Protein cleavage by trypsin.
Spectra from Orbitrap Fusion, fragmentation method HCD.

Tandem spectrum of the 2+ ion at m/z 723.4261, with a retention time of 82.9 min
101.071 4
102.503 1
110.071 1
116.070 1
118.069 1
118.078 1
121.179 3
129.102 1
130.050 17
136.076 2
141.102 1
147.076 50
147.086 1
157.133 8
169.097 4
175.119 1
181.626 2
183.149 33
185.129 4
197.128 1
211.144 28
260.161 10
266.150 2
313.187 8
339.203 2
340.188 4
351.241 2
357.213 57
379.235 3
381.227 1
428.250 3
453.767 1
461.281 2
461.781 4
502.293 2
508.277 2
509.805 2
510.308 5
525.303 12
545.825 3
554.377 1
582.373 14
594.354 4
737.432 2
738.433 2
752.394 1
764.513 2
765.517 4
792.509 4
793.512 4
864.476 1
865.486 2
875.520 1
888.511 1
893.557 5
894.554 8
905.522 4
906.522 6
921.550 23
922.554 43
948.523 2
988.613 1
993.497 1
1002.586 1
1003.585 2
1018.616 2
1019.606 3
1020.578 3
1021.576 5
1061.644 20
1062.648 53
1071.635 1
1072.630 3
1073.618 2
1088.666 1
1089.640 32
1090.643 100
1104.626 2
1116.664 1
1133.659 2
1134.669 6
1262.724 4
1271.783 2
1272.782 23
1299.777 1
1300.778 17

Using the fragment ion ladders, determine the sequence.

For precursor m/z 723.4261 and charge 2+: neutral mass 1444.838 Da.

y ladder, starting at 19.018 for water plus a proton, read from the C-terminus:
y1 147.076: +128.058 = Q
y2 260.161: +113.085 = L/I
y3 357.213: +97.052 = P
y4 428.250: +71.037 = A
y5 525.303: +97.053 = P
y 864.476: +339.173 = an unassigned stretch
y 1020.578: +156.102 = R
y 1133.659: +113.081 = L/I
From the last y ion to the whole peptide (MH+): 312.19 = a mass that would fit R + R

b-ion ladder, read starting at the N-terminus, from a single proton (1.007):
b2 185.129: +184.122 = a gap that could be A + L/I
b3 313.187: +128.058 = Q
b5 582.373: +269.186 = a gap that could be L/I + R
b7 792.509: +210.136 = a gap that could be L/I + P
b8 921.550: +129.041 = E
b10 1089.640: +168.090 = a gap that could be A + P
b12 1299.777: +210.137 = a gap that could be L/I + P
The gap from the last b ion to the whole peptide (MH+, less water) is 128.06, which corresponds to Q

Putting the steps together: [184.122]QLR[210.136]EPAPLQ. This is not a full sequence. L stands for leucine or isoleucine, which have the same mass.

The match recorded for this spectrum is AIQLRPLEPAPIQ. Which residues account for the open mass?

AI weighs 184.121, for the gap of 184.122.
PL weighs 210.137, for the gap of 210.136.
The whole peptide comes to 1444.840 Da, against 1444.838 measured.

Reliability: confident
Ions assigned: 357.213 is y3; 147.076 is y1; 1089.640 is b10; 921.550 is b8; 1061.644 is a10; 130.050 is y1-NH3; 582.373 is b5; 525.303 is y5; 260.161 is y2; 313.187 is b3; 157.133 is a2; 893.557 is a8; 340.188 is y3-NH3; 185.129 is b2; 792.509 is b7; 101.071 is imm. Q; 1020.578 is y9; 379.235 is internal PAPI; 428.250 is y4; 266.150 is internal PAP; 339.203 is y3-H2O; 508.277 is y5-NH3; 764.513 is a7; 461.281 is b8²⁺; 1271.783 is a12; 509.805 is b9²⁺; 1133.659 is y10; 1299.777 is b12; 554.377 is a5; 864.476 is y8; 1071.635 is b10-H2O